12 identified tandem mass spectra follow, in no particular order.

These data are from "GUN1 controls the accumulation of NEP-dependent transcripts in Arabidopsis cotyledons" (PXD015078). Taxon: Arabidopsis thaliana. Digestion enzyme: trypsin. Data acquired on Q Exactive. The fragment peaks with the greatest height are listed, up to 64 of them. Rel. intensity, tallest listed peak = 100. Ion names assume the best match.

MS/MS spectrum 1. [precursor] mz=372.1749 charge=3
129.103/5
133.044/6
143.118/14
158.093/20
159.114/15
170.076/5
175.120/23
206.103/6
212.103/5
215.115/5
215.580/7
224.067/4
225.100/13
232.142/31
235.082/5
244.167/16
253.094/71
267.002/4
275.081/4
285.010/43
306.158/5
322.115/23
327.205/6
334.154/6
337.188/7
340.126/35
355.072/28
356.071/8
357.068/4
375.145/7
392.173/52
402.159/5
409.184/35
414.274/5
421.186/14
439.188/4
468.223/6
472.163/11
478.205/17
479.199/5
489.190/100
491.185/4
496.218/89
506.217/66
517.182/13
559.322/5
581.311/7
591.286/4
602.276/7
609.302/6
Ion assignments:
m/z 133.044: C(cam) immonium
m/z 158.093: y1-NH3
m/z 175.120: y1
m/z 215.115: y2-NH3
m/z 225.100: a2
m/z 232.142: y2
m/z 235.082: b2-H2O
m/z 253.094: b2
m/z 275.081: int. NC[+57.0215]
m/z 322.115: b3-H2O
m/z 340.126: b3
m/z 375.145: y3-NH3
m/z 392.173: y3
m/z 421.186: b4-H2O
m/z 468.223: a5
m/z 478.205: b5-H2O
m/z 489.190: y4-NH3
m/z 496.218: b5
m/z 506.217: y4
m/z 581.311: a6
m/z 591.286: b6-H2O
m/z 602.276: y5-NH3
m/z 609.302: b6
Suggested sequence: DHSVGLNC[+57.0215]GR
Confidence in the match: 0.99
Formula: C43H71N17O16S
Precursor error: +3.9 ppm
Cleavages seen: 7 of 9
Neutral mass: 1113.503 Da

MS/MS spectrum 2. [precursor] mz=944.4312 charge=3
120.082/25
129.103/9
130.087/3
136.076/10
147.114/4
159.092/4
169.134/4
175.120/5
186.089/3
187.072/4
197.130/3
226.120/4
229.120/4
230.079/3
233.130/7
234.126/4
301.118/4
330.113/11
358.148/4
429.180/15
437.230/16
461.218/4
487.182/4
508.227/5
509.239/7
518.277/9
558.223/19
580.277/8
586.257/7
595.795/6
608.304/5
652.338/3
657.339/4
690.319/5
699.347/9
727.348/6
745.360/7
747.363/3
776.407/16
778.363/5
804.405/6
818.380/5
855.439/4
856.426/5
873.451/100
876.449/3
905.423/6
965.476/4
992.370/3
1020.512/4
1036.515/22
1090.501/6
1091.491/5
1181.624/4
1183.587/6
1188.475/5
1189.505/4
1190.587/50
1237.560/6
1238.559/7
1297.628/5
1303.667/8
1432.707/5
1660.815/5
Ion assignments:
m/z 120.082: F immonium
m/z 129.103: y1-H2O
m/z 130.087: y1-NH3
m/z 136.076: Y immonium
m/z 147.114: y1
m/z 169.134: int. PV-CO
m/z 186.089: int. AN
m/z 187.072: b2
m/z 197.130: int. PV
m/z 230.079: int. ND
m/z 301.118: b3
m/z 437.230: y8 2+
m/z 487.182: b5
m/z 509.239: int. PPANE
m/z 558.223: b6
m/z 580.277: int. PPANEA
m/z 608.304: y5
m/z 776.407: y7
m/z 855.439: y8-H2O
m/z 856.426: y8-NH3
m/z 873.451: y8
m/z 992.370: b10
m/z 1036.515: y9
m/z 1183.587: y10
m/z 1297.628: y11
Suggested sequence: GENDAAAM[+15.9949]ESPVFAGANFYPPANEAFK
Confidence in the match: 0.99
Formula: C126H179N31O42S
Precursor error: +6.1 ppm
Cleavages seen: 12 of 26
Neutral mass: 2830.272 Da

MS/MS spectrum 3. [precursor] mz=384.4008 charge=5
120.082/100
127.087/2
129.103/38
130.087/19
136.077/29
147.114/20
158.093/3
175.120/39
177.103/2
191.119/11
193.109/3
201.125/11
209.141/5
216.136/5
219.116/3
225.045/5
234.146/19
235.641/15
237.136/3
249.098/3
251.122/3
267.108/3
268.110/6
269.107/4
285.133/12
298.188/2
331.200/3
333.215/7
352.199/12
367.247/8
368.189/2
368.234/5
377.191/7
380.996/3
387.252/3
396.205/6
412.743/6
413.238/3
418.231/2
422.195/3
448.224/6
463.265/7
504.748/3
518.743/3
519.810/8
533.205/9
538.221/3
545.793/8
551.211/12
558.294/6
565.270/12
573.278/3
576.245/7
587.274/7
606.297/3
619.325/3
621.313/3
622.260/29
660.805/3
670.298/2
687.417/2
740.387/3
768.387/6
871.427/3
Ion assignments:
m/z 120.082: F immonium
m/z 129.103: y1-H2O
m/z 130.087: y1-NH3
m/z 147.114: y1
m/z 216.136: y2-H2O
m/z 234.146: y2
m/z 235.641: y4 2+
m/z 333.215: y3
m/z 380.996: parent-NH3 5+
m/z 396.205: b3-NH3
m/z 422.195: int. FHH
m/z 545.793: y9 2+
m/z 619.325: y10 2+
Suggested sequence: KFHHMFTERPHHVSK
Confidence in the match: 0.90
Formula: C87H128N28O20S
Precursor error: +5.0 ppm
Cleavages seen: 6 of 14
Neutral mass: 1916.968 Da

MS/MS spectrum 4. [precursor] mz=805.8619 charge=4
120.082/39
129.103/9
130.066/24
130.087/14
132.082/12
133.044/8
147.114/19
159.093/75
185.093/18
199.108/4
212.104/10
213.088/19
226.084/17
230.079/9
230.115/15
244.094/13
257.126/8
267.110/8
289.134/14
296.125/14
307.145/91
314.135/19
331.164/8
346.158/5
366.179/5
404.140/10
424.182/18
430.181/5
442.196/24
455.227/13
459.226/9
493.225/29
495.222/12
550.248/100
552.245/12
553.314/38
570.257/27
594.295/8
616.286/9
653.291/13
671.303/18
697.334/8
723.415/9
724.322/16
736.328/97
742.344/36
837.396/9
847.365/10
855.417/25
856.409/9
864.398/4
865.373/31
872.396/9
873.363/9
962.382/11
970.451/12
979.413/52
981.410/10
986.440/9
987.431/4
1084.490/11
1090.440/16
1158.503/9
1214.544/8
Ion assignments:
m/z 120.082: F immonium
m/z 129.103: y1-H2O
m/z 130.087: y1-NH3
m/z 133.044: C(cam) immonium
m/z 147.114: y1
m/z 159.093: W immonium
m/z 185.093: a2
m/z 199.108: int. PT
m/z 212.104: int. TQ-H2O
m/z 213.088: b2
m/z 226.084: int. NE-H2O
m/z 230.079: int. DN
m/z 230.115: int. TQ
m/z 244.094: int. NE
m/z 257.126: int. QQ
m/z 267.110: y4-NH3 2+
m/z 289.134: y2-H2O
m/z 296.125: b3-H2O
m/z 307.145: y2
m/z 314.135: b3
m/z 366.179: int. VHE
m/z 404.140: int. GWC[+57.0215]
m/z 424.182: b4-H2O
m/z 442.196: b4
m/z 455.227: int. PTQQ
m/z 493.225: y3
m/z 495.222: int. HELD
m/z 550.248: y4
m/z 552.245: b5-H2O
m/z 570.257: b5
m/z 653.291: b6-H2O
m/z 671.303: b6
m/z 724.322: b7-H2O
m/z 736.328: y5
m/z 742.344: b7
m/z 847.365: y6-H2O
m/z 855.417: b8
m/z 864.398: b15 2+
m/z 865.373: y6
m/z 962.382: y7-NH3
m/z 970.451: b9
m/z 979.413: y7
m/z 986.440: y16-H2O 2+
m/z 1084.490: b10
m/z 1090.440: y8-NH3
m/z 1214.544: b11-NH3
Suggested sequence: DPTQQTAIDNFMVHELDGTQNEWGWC[+57.0215]K
Confidence in the match: 0.98
Formula: C139H202N38O47S2
Precursor error: +4.9 ppm
Cleavages seen: 17 of 26
Neutral mass: 3219.418 Da

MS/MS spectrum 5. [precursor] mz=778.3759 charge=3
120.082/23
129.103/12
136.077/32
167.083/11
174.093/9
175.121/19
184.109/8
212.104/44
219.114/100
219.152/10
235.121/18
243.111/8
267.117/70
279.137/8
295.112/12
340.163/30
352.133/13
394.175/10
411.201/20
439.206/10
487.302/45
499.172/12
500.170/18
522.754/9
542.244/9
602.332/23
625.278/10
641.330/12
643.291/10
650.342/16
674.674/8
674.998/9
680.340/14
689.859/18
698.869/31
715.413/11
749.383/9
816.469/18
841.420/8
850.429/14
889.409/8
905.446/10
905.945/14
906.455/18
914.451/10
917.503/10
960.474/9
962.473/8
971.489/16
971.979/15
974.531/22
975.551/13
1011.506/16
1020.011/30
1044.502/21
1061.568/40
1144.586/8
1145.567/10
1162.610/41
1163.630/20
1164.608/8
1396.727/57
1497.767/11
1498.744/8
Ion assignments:
m/z 136.077: Y immonium
m/z 175.121: y1
m/z 184.109: int. PN-CO
m/z 212.104: int. PN
m/z 235.121: int. PH
m/z 243.111: int. NQ
m/z 267.117: a2
m/z 295.112: b2
m/z 340.163: int. PNQ
m/z 411.201: int. PNQA
m/z 487.302: y4
m/z 542.244: int. PNQAM
m/z 602.332: y5
m/z 641.330: y12-H2O 2+
m/z 643.291: int. PNQAMT
m/z 650.342: y12 2+
m/z 680.340: y19 3+
m/z 689.859: y13-H2O 2+
m/z 698.869: y13 2+
m/z 715.413: y6
m/z 749.383: y14 2+
m/z 816.469: y7
m/z 841.420: y16-H2O 2+
m/z 850.429: y16 2+
m/z 905.446: y17-H2O 2+
m/z 905.945: y17-NH3 2+
m/z 914.451: y17 2+
m/z 917.503: y8
m/z 962.473: y18-H2O 2+
m/z 971.489: y18 2+
m/z 974.531: y9
m/z 1011.506: y19-NH3 2+
m/z 1020.011: y19 2+
m/z 1061.568: y10
m/z 1144.586: y11-H2O
m/z 1145.567: y11-NH3
m/z 1162.610: y11
m/z 1396.727: y13
m/z 1497.767: y14
Suggested sequence: YMPNQAMTPHTSGTTIDAQLR
Confidence in the match: 0.99
Formula: C98H157N29O33S2
Precursor error: +5.1 ppm
Cleavages seen: 16 of 20
Neutral mass: 2332.106 Da

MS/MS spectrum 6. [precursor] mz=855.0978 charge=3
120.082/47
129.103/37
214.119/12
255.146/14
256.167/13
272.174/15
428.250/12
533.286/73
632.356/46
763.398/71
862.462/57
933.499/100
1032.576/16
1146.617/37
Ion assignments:
m/z 120.082: F immonium
m/z 129.103: a2
m/z 214.119: int. VN
m/z 255.146: y2-NH3
m/z 256.167: b3
m/z 272.174: y2
m/z 428.250: b5
m/z 533.286: y5
m/z 632.356: y6
m/z 763.398: y7
m/z 862.462: y8
m/z 933.499: y9
m/z 1032.576: y10
m/z 1146.617: y11
Suggested sequence: GVVATTDAVEGC[+57.0215]TGVNVAVMVGGFPR
Confidence in the match: 0.90
Formula: C109H179N31O36S2
Precursor error: +5.7 ppm
Cleavages seen: 10 of 25
Neutral mass: 2562.272 Da

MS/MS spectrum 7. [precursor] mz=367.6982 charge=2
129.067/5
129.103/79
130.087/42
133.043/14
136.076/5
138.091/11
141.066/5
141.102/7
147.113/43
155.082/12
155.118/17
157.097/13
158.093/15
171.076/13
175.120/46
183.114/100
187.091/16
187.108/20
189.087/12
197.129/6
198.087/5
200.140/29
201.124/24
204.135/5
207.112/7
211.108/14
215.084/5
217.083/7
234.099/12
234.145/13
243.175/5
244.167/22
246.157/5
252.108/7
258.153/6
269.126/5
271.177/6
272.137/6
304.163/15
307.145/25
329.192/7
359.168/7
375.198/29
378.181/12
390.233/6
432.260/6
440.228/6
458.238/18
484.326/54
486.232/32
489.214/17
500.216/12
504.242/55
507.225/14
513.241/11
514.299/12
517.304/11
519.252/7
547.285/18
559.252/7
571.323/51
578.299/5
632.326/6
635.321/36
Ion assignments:
m/z 129.103: a2
m/z 130.087: y1-NH3
m/z 147.113: y1
m/z 157.097: b2
m/z 200.140: a3
m/z 489.214: b5
m/z 514.299: y5-CH4SO
m/z 571.323: y6-CH4SO
m/z 578.299: y5
m/z 635.321: y6
Suggested sequence: VGANM[+15.9949]VK
Confidence in the match: 0.95
Formula: C30H55N9O10S
Precursor error: +3.5 ppm
Cleavages seen: 4 of 6
Neutral mass: 733.382 Da

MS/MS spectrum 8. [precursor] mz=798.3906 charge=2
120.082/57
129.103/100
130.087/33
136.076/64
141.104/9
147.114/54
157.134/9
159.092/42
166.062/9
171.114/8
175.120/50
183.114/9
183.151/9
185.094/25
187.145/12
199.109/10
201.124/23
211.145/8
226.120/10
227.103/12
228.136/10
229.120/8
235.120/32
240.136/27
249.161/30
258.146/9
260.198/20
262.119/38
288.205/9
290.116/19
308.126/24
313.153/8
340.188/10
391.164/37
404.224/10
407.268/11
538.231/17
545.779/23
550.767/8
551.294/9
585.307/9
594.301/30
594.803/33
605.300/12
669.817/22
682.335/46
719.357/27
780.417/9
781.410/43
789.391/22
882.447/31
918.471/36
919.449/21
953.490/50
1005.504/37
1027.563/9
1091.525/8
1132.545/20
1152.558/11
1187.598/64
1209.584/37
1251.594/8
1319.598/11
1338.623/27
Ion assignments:
m/z 120.082: F immonium
m/z 175.120: y1
m/z 240.136: b3-H2O
m/z 258.146: b3
m/z 404.224: y4
m/z 551.294: y5
m/z 605.300: y11 2+
m/z 669.817: y12 2+
m/z 682.335: y6
m/z 719.357: y13 2+
m/z 781.410: y7
m/z 789.391: parent-H2O 2+
m/z 918.471: y8
m/z 1005.504: y9
m/z 1152.558: y10
m/z 1209.584: y11
m/z 1338.623: y12
Suggested sequence: GTVEGFSHVMFATGR
Confidence in the match: 0.99
Formula: C70H106N20O21S
Precursor error: +6.5 ppm
Cleavages seen: 11 of 14
Neutral mass: 1594.767 Da

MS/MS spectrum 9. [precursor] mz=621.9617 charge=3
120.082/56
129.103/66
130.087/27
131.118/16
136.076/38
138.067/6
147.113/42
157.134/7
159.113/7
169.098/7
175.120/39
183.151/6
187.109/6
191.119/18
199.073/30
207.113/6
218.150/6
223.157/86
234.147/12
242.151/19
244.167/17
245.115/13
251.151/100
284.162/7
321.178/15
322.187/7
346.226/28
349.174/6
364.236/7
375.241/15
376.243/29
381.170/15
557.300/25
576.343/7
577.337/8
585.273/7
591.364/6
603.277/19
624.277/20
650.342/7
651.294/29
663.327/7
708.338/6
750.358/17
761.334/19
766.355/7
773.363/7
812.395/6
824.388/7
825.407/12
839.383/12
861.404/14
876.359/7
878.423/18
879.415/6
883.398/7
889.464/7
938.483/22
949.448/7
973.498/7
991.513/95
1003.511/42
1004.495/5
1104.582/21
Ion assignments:
m/z 120.082: F immonium
m/z 129.103: y1-H2O
m/z 130.087: y1-NH3
m/z 147.113: y1
m/z 159.113: a2
m/z 169.098: b2-H2O
m/z 187.109: b2
m/z 244.167: y2
m/z 708.338: y12 2+
m/z 812.395: y7
m/z 839.383: y14 2+
m/z 949.448: y8
Suggested sequence: VSFDSELHHHSETNPK
Confidence in the match: 0.90
Formula: C80H118N24O28
Precursor error: +4.6 ppm
Cleavages seen: 6 of 15
Neutral mass: 1862.863 Da

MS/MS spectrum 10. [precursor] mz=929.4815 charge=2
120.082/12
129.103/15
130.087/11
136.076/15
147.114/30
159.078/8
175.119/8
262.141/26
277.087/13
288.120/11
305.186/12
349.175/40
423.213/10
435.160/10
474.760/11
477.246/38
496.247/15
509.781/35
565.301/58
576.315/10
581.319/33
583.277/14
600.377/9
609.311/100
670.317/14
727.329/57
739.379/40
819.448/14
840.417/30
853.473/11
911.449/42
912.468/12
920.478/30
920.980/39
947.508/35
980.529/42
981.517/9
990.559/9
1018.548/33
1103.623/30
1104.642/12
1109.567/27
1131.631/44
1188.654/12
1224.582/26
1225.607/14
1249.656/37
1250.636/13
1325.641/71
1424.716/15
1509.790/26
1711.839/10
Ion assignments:
m/z 120.082: F immonium
m/z 129.103: y1-H2O
m/z 130.087: y1-NH3
m/z 147.114: y1
m/z 262.141: y2
m/z 349.175: y3
m/z 423.213: b3
m/z 496.247: y4
m/z 509.781: b9 2+
m/z 581.319: a5
m/z 583.277: y5
m/z 609.311: b5
m/z 670.317: y6
m/z 727.329: y7
m/z 819.448: b7
m/z 840.417: y8
m/z 911.449: y9
m/z 920.478: parent-H2O 2+
m/z 920.980: parent-NH3 2+
m/z 947.508: b8
m/z 990.559: a9
m/z 1018.548: b9
m/z 1131.631: b10
m/z 1188.654: b11
m/z 1249.656: y12
m/z 1509.790: b14
m/z 1711.839: b16
Suggested sequence: RHESVPLQAIGSSFSDK
Confidence in the match: 0.99
Formula: C80H128N24O27
Precursor error: +5.6 ppm
Cleavages seen: 12 of 16
Neutral mass: 1856.948 Da

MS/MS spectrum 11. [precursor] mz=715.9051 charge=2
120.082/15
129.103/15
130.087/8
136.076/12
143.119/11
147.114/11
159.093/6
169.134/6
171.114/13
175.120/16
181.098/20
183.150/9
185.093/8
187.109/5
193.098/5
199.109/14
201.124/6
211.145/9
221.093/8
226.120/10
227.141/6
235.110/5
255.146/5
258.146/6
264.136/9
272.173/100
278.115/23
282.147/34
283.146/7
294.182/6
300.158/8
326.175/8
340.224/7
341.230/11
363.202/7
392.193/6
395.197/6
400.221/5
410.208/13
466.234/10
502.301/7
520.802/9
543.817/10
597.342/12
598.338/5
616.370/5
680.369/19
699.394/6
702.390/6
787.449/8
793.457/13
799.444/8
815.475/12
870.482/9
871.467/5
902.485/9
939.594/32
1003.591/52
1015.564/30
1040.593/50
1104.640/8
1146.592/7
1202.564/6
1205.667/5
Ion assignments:
m/z 129.103: y1-H2O
m/z 130.087: y1-NH3
m/z 147.114: y1
m/z 226.120: b3
m/z 282.147: int. PTT-H2O
m/z 300.158: int. PTT
m/z 395.197: y3
m/z 410.208: b5-H2O
m/z 466.234: y4
m/z 502.301: y9 2+
m/z 543.817: y10-H2O 2+
m/z 616.370: y6-CH4SO
m/z 680.369: y6
m/z 793.457: y7
m/z 939.594: y9-CH4SO
m/z 1003.591: y9
m/z 1104.640: y10
Suggested sequence: GAPTTPLITIAM[+15.9949]TK
Confidence in the match: 0.99
Formula: C63H111N15O20S
Precursor error: +7.4 ppm
Cleavages seen: 8 of 13
From protein: Aldehyde dehydrogenase family 7 member B4 (ALDH7B4, Q9SYG7)
Neutral mass: 1429.796 Da

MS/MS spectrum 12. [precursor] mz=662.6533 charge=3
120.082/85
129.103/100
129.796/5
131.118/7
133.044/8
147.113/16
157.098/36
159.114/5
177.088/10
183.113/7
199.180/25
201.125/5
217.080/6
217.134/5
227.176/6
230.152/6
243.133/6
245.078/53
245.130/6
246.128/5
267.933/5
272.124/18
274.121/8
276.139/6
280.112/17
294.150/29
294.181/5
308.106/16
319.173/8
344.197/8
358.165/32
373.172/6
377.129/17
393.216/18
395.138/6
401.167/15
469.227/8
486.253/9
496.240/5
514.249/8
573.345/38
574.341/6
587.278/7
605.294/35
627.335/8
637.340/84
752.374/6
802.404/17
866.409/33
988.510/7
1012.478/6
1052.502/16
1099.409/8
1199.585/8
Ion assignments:
m/z 120.082: F immonium
m/z 129.103: a2
m/z 133.044: C(cam) immonium
m/z 147.113: y1
m/z 157.098: b2
m/z 199.180: int. II-CO
m/z 217.080: int. DE-CO
m/z 217.134: int. PF-CO
m/z 227.176: int. II
m/z 230.152: y2-CH4SO
m/z 243.133: int. EI
m/z 245.078: int. DE
m/z 245.130: int. PF
m/z 246.128: int. IC[+57.0215]-CO
m/z 272.124: b3
m/z 274.121: int. IC[+57.0215]
m/z 276.139: y2-H2O
m/z 280.112: int. C[+57.0215]F-CO
m/z 294.150: y2
m/z 308.106: int. C[+57.0215]F
m/z 319.173: y5 2+
m/z 344.197: int. PFV
m/z 373.172: a4
m/z 377.129: int. C[+57.0215]FS-H2O
m/z 393.216: y3
m/z 395.138: int. C[+57.0215]FS
m/z 401.167: b4
m/z 486.253: a5
m/z 496.240: b5-H2O
m/z 514.249: b5
m/z 627.335: b6
m/z 637.340: y5
m/z 752.374: y6
m/z 866.409: y7
m/z 988.510: y9-CH4SO
m/z 1052.502: y9
m/z 1199.585: y10
Suggested sequence: GVDEIIC[+57.0215]FSVNDPFVM[+15.9949]K
Confidence in the match: 0.99
Formula: C88H136N20O28S2
Precursor error: +5.3 ppm
Cleavages seen: 13 of 16
From protein: Peroxiredoxin-2B (PRXIIB, Q9XEX2)
Neutral mass: 1984.938 Da